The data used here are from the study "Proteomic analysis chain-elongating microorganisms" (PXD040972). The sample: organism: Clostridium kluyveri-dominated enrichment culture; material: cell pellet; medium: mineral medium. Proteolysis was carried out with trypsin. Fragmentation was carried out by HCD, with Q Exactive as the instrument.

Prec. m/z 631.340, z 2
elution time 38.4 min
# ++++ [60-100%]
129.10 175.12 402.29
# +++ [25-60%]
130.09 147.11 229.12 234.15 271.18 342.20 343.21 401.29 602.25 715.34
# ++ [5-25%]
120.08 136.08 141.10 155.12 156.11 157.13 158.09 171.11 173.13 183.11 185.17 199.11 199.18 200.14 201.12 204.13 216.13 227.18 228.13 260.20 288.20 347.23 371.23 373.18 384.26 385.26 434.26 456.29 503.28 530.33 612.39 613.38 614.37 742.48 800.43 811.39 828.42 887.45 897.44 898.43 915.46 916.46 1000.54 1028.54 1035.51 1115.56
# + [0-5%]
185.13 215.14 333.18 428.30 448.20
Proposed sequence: RTDNDLISLSK
ID confidence: very high
Modifications: none
Chemical formula: C52H92N16O20
Theoretical neutral mass: 1260.6674 Da
Neutral mass: 1260.665 Da
Annotated peaks: {"y1-H2O": 129.10, "y1": 147.11, "b5": 602.25, "DLI internal": 342.20, "y2": 234.15, "y1-NH3": 130.09, "b6": 715.34, "b8": 915.46, "b8-H2O": 897.44, "y4": 434.26, "a9": 1000.54, "b7": 828.42, "b8-NH3": 898.43, "y2-H2O": 216.13, "a7": 800.43, "y3": 347.23, "b9": 1028.54, "b7-NH3": 811.39, "b3": 373.18, "b10": 1115.56}